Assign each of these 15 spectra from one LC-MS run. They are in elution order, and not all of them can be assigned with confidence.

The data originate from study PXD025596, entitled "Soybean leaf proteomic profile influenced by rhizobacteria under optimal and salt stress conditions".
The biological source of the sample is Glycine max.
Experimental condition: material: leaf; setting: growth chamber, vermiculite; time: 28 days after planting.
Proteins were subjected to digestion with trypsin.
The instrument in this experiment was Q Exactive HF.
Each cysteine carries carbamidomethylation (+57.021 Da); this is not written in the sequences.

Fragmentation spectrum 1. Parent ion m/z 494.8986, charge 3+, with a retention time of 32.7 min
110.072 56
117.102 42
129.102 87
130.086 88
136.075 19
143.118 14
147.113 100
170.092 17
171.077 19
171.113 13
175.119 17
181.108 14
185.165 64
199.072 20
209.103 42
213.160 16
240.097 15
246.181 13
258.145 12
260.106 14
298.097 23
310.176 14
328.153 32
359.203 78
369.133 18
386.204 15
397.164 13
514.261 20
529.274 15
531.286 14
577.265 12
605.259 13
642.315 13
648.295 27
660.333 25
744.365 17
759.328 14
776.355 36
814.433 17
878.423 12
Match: VCHAHPTM(ox)SEAVK
Certainty: 0.90
Calculated mass: 1481.6755 Da; Error: -1.0 ppm; Precursor neutral mass: 1481.674 Da
Explained peaks: 147.113 -> y1; 246.181 -> y2; 878.423 -> y8; 260.106 -> b2; 397.164 -> b3; 605.259 -> b5; 129.102 -> y1-H2O; 130.086 -> y1-NH3; 258.145 -> y5-H2O^2+; 814.433 -> y8-CH4SO; 577.265 -> a5; 369.133 -> internal-CHA; 110.072 -> immonium H

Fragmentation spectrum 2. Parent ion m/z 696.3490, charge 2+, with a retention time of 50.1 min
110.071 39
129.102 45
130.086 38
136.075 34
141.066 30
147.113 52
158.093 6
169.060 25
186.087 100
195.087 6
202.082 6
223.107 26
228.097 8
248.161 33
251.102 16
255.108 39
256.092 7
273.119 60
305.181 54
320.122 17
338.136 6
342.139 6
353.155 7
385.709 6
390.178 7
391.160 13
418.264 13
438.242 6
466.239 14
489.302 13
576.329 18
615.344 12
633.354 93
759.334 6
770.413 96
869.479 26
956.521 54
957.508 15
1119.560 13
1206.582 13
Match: ANSYSVHGSALGTK
Certainty: 0.99
Calculated mass: 1390.6841 Da; Error: -0.5 ppm; Taxon: Glycine max; Precursor neutral mass: 1390.683 Da
Explained peaks: 147.113 -> y1; 248.161 -> y2; 305.181 -> y3; 418.264 -> y4; 489.302 -> y5; 576.329 -> y6; 633.354 -> y7; 770.413 -> y8; 385.709 -> y8^2+; 869.479 -> y9; 956.521 -> y10; 186.087 -> b2; 273.119 -> b3; 759.334 -> b7; 129.102 -> y1-H2O; 130.086 -> y1-NH3; 615.344 -> y7-H2O; 169.060 -> b2-NH3; 255.108 -> b3-H2O; 256.092 -> b3-NH3; 158.093 -> a2; 195.087 -> internal-HG; 202.082 -> internal-NS; 223.107 -> internal-SY-CO; 251.102 -> internal-SY; 320.122 -> internal-SYS-H2O; 338.136 -> internal-SYS; 353.155 -> internal-HGSA; 110.071 -> immonium H; 136.075 -> immonium Y

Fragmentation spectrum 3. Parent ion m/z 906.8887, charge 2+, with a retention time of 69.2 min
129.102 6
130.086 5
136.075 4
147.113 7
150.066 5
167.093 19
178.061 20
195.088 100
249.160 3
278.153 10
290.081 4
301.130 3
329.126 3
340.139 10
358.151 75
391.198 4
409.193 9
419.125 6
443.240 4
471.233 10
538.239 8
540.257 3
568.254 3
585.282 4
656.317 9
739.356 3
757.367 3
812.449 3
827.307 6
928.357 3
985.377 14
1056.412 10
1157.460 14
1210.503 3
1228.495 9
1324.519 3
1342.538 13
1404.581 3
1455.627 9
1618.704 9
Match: GHYLNATAGTCEEMMK
Certainty: 0.99
Calculated mass: 1811.7641 Da; Error: -0.7 ppm; Taxon: Glycine max; Precursor neutral mass: 1811.763 Da
Explained peaks: 147.113 -> y1; 278.153 -> y2; 409.193 -> y3; 538.239 -> y4; 827.307 -> y6; 928.357 -> y7; 985.377 -> y8; 1056.412 -> y9; 1157.460 -> y10; 1228.495 -> y11; 1342.538 -> y12; 1455.627 -> y13; 1618.704 -> y14; 195.088 -> b2; 358.151 -> b3; 471.233 -> b4; 585.282 -> b5; 656.317 -> b6; 757.367 -> b7; 1404.581 -> b13; 129.102 -> y1-H2O; 130.086 -> y1-NH3; 1210.503 -> y11-H2O; 1324.519 -> y12-H2O; 340.139 -> b3-H2O; 568.254 -> b5-NH3; 739.356 -> b7-H2O; 167.093 -> a2; 443.240 -> a4; 290.081 -> internal-CE; 301.130 -> internal-HY; 391.198 -> internal-YLN; 419.125 -> internal-CEE; 136.075 -> immonium Y

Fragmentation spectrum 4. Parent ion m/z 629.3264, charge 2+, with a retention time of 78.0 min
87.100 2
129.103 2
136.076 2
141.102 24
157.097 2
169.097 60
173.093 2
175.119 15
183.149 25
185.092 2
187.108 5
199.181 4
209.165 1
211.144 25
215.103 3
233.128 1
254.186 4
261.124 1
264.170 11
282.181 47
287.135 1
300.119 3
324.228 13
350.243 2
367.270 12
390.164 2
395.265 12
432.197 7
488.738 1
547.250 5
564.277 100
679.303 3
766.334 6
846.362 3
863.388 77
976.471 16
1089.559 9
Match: APILPSDPYER
Certainty: 0.99
Calculated mass: 1256.6401 Da; Error: -1.5 ppm; Precursor neutral mass: 1256.638 Da
Explained peaks: 175.119 -> y1; 564.277 -> y4; 679.303 -> y5; 766.334 -> y6; 863.388 -> y7; 432.197 -> y7^2+; 976.471 -> y8; 488.738 -> y8^2+; 1089.559 -> y9; 169.097 -> b2; 282.181 -> b3; 395.265 -> b4; 287.135 -> y2-NH3; 547.250 -> y4-NH3; 846.362 -> y7-NH3; 264.170 -> b3-H2O; 141.102 -> a2; 254.186 -> a3; 367.270 -> a4; 157.097 -> internal-PS-CO; 183.149 -> internal-PI-CO; 185.092 -> internal-PS; 211.144 -> internal-PI; 233.128 -> internal-PY-CO; 261.124 -> internal-PY; 300.119 -> internal-PSD; 324.228 -> internal-PIL; 390.164 -> internal-PYE; 136.076 -> immonium Y

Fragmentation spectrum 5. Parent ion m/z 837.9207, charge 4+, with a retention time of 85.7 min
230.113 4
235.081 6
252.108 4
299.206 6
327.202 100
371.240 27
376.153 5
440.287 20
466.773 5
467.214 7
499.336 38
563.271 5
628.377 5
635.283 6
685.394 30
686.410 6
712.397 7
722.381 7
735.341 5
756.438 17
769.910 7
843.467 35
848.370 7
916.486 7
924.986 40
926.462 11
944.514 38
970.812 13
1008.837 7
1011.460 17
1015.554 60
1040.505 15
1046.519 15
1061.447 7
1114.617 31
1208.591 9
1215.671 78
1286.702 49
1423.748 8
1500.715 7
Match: NVIIWGNHSSTQYPDVNHATVATSAGEKPVR
Certainty: 0.99
Calculated mass: 3347.6647 Da; Error: -3.3 ppm; Precursor neutral mass: 3347.654 Da
Explained peaks: 371.240 -> y3; 499.336 -> y4; 628.377 -> y5; 685.394 -> y6; 756.438 -> y7; 843.467 -> y8; 944.514 -> y9; 1015.554 -> y10; 1114.617 -> y11; 1215.671 -> y12; 1286.702 -> y13; 1423.748 -> y14; 712.397 -> y14^2+; 924.986 -> y18^2+; 327.202 -> b3; 440.287 -> b4; 1500.715 -> b13; 916.486 -> b8-H2O; 299.206 -> a3; 230.113 -> internal-TQ; 252.108 -> internal-NH; 376.153 -> internal-YPD

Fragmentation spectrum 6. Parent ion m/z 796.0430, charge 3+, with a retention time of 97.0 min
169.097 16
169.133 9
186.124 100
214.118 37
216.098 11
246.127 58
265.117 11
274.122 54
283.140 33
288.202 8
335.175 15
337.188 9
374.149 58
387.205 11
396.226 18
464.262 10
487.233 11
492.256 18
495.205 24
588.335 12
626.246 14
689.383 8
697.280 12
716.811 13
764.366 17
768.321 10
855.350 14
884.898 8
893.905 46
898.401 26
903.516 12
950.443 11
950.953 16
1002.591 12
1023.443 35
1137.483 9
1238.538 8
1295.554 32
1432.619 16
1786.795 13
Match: NVCIIPVSAHGTNPASAAMCGMK
Certainty: 0.99
Calculated mass: 2385.1062 Da; Error: +0.4 ppm; Precursor neutral mass: 2385.107 Da
Explained peaks: 335.175 -> y3; 495.205 -> y4; 626.246 -> y5; 697.280 -> y6; 768.321 -> y7; 855.350 -> y8; 1023.443 -> y10; 1137.483 -> y11; 1238.538 -> y12; 1295.554 -> y13; 1432.619 -> y14; 716.811 -> y14^2+; 1786.795 -> y18; 893.905 -> y18^2+; 950.443 -> y19^2+; 214.118 -> b2; 374.149 -> b3; 487.233 -> b4; 884.898 -> y18-H2O^2+; 186.124 -> a2; 169.097 -> internal-PA; 216.098 -> internal-TN; 246.127 -> internal-CI-CO; 274.122 -> internal-CI; 283.140 -> internal-NPA; 387.205 -> internal-CII; 492.256 -> internal-PVSAH; 950.953 -> y19^2+ isotope

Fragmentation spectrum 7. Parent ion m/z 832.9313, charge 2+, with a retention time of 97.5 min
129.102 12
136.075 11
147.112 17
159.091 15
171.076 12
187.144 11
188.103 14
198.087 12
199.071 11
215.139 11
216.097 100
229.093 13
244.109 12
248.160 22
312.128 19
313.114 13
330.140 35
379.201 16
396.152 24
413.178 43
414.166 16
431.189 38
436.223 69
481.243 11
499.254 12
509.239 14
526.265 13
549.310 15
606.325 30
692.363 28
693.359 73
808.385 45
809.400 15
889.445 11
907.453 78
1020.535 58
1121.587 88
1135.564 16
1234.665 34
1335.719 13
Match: TNNTLTIVDSGIGMTK
Certainty: 0.99
Calculated mass: 1663.8451 Da; Error: +1.8 ppm; Precursor neutral mass: 1663.848 Da
Explained peaks: 147.112 -> y1; 248.160 -> y2; 379.201 -> y3; 436.223 -> y4; 549.310 -> y5; 606.325 -> y6; 693.359 -> y7; 808.385 -> y8; 907.453 -> y9; 1020.535 -> y10; 1121.587 -> y11; 1234.665 -> y12; 1335.719 -> y13; 216.097 -> b2; 330.140 -> b3; 431.189 -> b4; 129.102 -> y1-H2O; 889.445 -> y9-H2O; 198.087 -> b2-H2O; 199.071 -> b2-NH3; 312.128 -> b3-H2O; 313.114 -> b3-NH3; 413.178 -> b4-H2O; 414.166 -> b4-NH3; 526.265 -> b5-H2O; 188.103 -> a2; 187.144 -> internal-TL-CO; 215.139 -> internal-TL; 229.093 -> internal-NN

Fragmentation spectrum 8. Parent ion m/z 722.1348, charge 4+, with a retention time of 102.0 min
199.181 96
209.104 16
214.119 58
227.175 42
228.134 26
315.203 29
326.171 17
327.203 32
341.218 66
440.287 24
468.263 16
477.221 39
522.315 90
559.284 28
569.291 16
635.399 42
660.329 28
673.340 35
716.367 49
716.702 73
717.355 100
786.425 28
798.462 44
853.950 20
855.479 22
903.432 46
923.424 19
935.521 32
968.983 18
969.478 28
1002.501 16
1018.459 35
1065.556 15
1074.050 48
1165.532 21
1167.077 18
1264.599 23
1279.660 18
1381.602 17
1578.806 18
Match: IINVIGEPIDDKGEINTEHYLPIHR
Certainty: 0.99
Calculated mass: 2884.5083 Da; Error: +0.6 ppm; Taxon: Glycine max; Precursor neutral mass: 2884.510 Da
Explained peaks: 522.315 -> y4; 635.399 -> y5; 798.462 -> y6; 935.521 -> y7; 468.263 -> y7^2+; 1279.660 -> y10; 1578.806 -> y13; 853.950 -> y14^2+; 968.983 -> y16^2+; 1074.050 -> y18^2+; 716.367 -> y18^3+; 1167.077 -> y20^2+; 227.175 -> b2; 341.218 -> b3; 440.287 -> b4; 199.181 -> a2; 214.119 -> internal-NV; 228.134 -> internal-IN; 326.171 -> internal-PID; 327.203 -> internal-INV; 569.291 -> internal-PIDDK; 716.702 -> y18^3+ isotope; 969.478 -> y16^2+ isotope
Likely also present: AHPGNPVISEFDWGTGETPR, charge 3, m/z 723.01; its peaks: 209.104 -> b2; 477.221 -> b5; 559.284 -> y5; 660.329 -> y6; 673.340 -> b7; 717.355 -> y7; 786.425 -> b8; 903.432 -> y8; 1002.501 -> b10; 1018.459 -> y9; 1165.532 -> y10; 1264.599 -> b12; 1381.602 -> y12

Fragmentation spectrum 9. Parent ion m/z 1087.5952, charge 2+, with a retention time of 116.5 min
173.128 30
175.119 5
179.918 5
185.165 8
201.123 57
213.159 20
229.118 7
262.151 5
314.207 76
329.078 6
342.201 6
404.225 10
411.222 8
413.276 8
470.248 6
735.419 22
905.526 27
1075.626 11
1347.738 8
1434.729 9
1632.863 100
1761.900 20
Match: SILVEPTSGNTGIGLAFIAASR
Certainty: 0.99
Calculated mass: 2173.1743 Da; Error: +0.7 ppm; Precursor neutral mass: 2173.176 Da
Explained peaks: 175.119 -> y1; 262.151 -> y2; 404.225 -> y4; 735.419 -> y7; 905.526 -> y9; 1075.626 -> y11; 1347.738 -> y14; 1632.863 -> y17; 1761.900 -> y18; 201.123 -> b2; 314.207 -> b3; 413.276 -> b4; 173.128 -> a2; 185.165 -> internal-LV-CO; 213.159 -> internal-LV; 229.118 -> internal-VE; 342.201 -> internal-LVE

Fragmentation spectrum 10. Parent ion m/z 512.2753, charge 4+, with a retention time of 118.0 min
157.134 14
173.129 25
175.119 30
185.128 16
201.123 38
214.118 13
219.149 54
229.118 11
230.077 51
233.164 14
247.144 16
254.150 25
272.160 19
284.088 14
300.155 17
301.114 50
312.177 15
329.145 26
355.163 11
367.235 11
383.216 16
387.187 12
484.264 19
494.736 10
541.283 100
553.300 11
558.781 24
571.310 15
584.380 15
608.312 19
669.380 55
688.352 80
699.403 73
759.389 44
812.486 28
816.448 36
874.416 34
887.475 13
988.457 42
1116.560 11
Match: KLASLADLFVNDAFGTAHR
Certainty: 0.99
Calculated mass: 2045.0694 Da; Error: +1.3 ppm; Taxon: Glycine max; Precursor neutral mass: 2045.072 Da
Explained peaks: 175.119 -> y1; 312.177 -> y2; 383.216 -> y3; 484.264 -> y4; 541.283 -> y5; 688.352 -> y6; 759.389 -> y7; 874.416 -> y8; 988.457 -> y9; 494.736 -> y9^2+; 584.380 -> b6; 699.403 -> b7; 812.486 -> b8; 157.134 -> internal-LA-CO; 173.129 -> internal-SL-CO; 185.128 -> internal-LA; 201.123 -> internal-SL; 214.118 -> internal-VN; 219.149 -> internal-FV-CO; 229.118 -> internal-DL; 230.077 -> internal-ND; 247.144 -> internal-FV; 254.150 -> internal-LAS-H2O; 272.160 -> internal-LAS; 300.155 -> internal-LAD; 301.114 -> internal-NDA; 329.145 -> internal-VND; 387.187 -> internal-SLAD

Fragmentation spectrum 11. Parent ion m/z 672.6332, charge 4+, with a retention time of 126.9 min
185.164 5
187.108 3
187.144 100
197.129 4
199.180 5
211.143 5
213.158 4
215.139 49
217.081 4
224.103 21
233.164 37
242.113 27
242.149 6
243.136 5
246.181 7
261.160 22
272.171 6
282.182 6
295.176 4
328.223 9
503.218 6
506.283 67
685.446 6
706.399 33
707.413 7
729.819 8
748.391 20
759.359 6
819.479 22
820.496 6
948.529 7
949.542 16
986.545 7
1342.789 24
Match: TILFLQDDGTLKPLAIELSLPHPR
Certainty: 0.90
Calculated mass: 2686.5058 Da; Error: -0.8 ppm; Taxon: Glycine max; Precursor neutral mass: 2686.504 Da
Explained peaks: 272.171 -> y2; 506.283 -> y4; 706.399 -> y6; 819.479 -> y7; 948.529 -> y8; 1342.789 -> y12; 986.545 -> y18^2+; 215.139 -> b2; 328.223 -> b3; 197.129 -> b2-H2O; 187.144 -> a2; 211.143 -> internal-PL; 233.164 -> internal-LF-CO; 242.149 -> internal-LQ; 243.136 -> internal-IE; 261.160 -> internal-LF; 282.182 -> internal-PLA

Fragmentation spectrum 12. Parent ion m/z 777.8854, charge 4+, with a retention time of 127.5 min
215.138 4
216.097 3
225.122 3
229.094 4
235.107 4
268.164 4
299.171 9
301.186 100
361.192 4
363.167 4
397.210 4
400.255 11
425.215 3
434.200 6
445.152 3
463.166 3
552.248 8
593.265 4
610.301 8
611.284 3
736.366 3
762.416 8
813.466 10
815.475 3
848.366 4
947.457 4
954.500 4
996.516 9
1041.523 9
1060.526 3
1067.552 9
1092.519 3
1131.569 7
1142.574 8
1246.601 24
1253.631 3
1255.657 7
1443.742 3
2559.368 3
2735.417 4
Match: GPLENLADHLADPVNNNAWAYATNFVPGK
Certainty: 0.90
Calculated mass: 3107.5101 Da; Error: +0.8 ppm; Precursor neutral mass: 3107.512 Da
Explained peaks: 301.186 -> y3; 400.255 -> y4; 762.416 -> y7; 996.516 -> y9; 1067.552 -> y10; 1253.631 -> y11; 268.164 -> b3; 397.210 -> b4; 947.457 -> b9; 1060.526 -> b10; 1131.569 -> b11; 1246.601 -> b12; 216.097 -> internal-TN; 229.094 -> internal-NN; 235.107 -> internal-AY; 299.171 -> internal-NLA; 363.167 -> internal-TNF; 425.215 -> internal-PVNN; 434.200 -> internal-ATNF

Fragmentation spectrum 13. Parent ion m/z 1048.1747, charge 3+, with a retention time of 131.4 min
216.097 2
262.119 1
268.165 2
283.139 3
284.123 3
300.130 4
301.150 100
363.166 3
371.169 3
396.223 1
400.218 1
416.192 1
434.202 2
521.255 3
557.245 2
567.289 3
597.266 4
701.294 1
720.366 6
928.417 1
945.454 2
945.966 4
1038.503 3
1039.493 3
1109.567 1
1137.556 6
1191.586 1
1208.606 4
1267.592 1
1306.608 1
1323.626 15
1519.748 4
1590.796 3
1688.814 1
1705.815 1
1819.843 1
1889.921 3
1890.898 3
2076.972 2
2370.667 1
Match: GPIQNLYDHVADPVANNAWAYATNFVPGQ
Certainty: 0.90
Calculated mass: 3141.4944 Da; Error: +2.5 ppm; Precursor neutral mass: 3141.502 Da
Explained peaks: 301.150 -> y3; 400.218 -> y4; 1819.843 -> y17; 268.165 -> b3; 396.223 -> b4; 1038.503 -> b9; 1137.556 -> b10; 1208.606 -> b11; 1323.626 -> b12; 1519.748 -> b14; 1590.796 -> b15; 1889.921 -> b18; 945.454 -> b18^2+; 283.139 -> y3-H2O; 284.123 -> y3-NH3; 1705.815 -> y16-NH3; 1191.586 -> b11-NH3; 1306.608 -> b12-NH3; 1109.567 -> a10; 216.097 -> internal-TN; 262.119 -> internal-NF; 300.130 -> internal-ANN; 363.166 -> internal-TNF; 371.169 -> internal-ANNA; 434.202 -> internal-ATNF; 567.289 -> internal-PVANNA

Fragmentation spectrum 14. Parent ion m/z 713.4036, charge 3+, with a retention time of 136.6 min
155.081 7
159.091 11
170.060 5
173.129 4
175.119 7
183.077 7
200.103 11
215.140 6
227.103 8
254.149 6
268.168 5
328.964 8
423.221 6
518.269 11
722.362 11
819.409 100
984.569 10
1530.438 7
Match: AQLGLPELTLGIIPGFGGTQR
Certainty: 0.90
Calculated mass: 2137.1895 Da; Error: -0.3 ppm; Precursor neutral mass: 2137.189 Da
Explained peaks: 175.119 -> y1; 518.269 -> y5; 722.362 -> y7; 819.409 -> y8; 200.103 -> b2; 183.077 -> b2-NH3; 155.081 -> internal-PG; 215.140 -> internal-LT; 227.103 -> internal-PE; 268.168 -> internal-GLP

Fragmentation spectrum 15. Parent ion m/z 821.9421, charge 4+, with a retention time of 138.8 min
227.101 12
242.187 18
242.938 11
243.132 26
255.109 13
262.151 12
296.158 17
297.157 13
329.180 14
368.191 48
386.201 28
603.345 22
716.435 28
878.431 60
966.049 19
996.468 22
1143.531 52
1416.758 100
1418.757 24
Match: ELAAQPDVDGFLVGGASLKPEFVDIINAATVK
Certainty: 0.60
Precursor neutral mass: 3283.739 Da
Explained peaks: 603.345 -> y6; 716.435 -> y7; 1416.758 -> y13; 243.132 -> b2; 996.468 -> b10; 1143.531 -> b11; 296.158 -> b3-H2O; 227.101 -> internal-PE; 242.187 -> internal-LK; 297.157 -> internal-AQP; 329.180 -> internal-GASL; 368.191 -> internal-AAQP